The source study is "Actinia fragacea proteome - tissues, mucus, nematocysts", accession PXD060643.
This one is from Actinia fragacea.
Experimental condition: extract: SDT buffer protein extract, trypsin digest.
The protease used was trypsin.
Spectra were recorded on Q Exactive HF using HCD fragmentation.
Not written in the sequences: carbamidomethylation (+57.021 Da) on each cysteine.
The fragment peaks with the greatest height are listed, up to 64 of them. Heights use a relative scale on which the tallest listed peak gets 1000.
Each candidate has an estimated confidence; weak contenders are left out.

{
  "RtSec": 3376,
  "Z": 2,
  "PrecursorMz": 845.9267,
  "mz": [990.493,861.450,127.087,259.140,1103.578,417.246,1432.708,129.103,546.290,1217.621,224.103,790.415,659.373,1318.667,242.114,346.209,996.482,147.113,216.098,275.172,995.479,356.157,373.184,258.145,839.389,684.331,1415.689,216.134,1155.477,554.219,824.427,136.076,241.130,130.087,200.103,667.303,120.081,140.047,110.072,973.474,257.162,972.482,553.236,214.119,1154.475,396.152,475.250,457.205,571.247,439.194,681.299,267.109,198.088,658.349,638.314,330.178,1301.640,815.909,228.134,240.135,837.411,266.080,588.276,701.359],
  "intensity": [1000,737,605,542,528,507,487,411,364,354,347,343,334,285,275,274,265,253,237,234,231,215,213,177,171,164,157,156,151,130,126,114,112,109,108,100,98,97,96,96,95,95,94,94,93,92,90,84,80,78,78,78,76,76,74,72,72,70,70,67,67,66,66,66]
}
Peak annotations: 147.113 [y1], 275.172 [y2], 346.209 [y3], 417.246 [y4], 546.290 [y5], 659.373 [y6], 790.415 [y7], 861.450 [y8], 990.493 [y9], 1103.578 [y10], 1217.621 [y11], 1318.667 [y12], 1432.708 [y13], 259.140 [b2], 373.184 [b3], 588.276 [b5], 701.359 [b6], 129.103 [y1-H2O], 130.087 [y1-NH3], 257.162 [y2-H2O], 258.145 [y2-NH3], 972.482 [y9-H2O], 973.474 [y9-NH3], 1301.640 [y12-NH3], 1415.689 [y13-NH3], 241.130 [b2-H2O], 242.114 [b2-NH3], 356.157 [b3-NH3], 457.205 [b4-NH3], 571.247 [b5-NH3], 684.331 [b6-NH3], 837.411 [prec-NH3^2+], 198.088 [internal NT-H2O], 200.103 [internal AQ], 216.098 [internal NT], 228.134 [internal NL]
Interpretation: (+43.01)-SKNTNLEAMLEAAQK, probability 0.70 or SK(+43.01)NTNLEAMLEAAQK, probability 0.20
The site of the modification is ambiguous.
Measured neutral mass: 1689.839 Da